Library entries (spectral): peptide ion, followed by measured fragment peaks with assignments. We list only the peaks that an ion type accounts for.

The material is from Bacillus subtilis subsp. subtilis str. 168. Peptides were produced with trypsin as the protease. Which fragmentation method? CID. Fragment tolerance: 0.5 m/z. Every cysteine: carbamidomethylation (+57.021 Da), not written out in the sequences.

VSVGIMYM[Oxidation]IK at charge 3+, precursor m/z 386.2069
147.07:62[y1]  228.55:96[b5++]  343.17:304[b4]  351.10:57[y5++]  407.72:30[y6++]  456.29:59[b5]
457.48:24[b5 13C]  485.80:111[y8++]  505.88:999[b9++]  570.41:266[y4]  701.37:92[y5]  702.28:20[y5 13C]
Confidence in the match: 0.95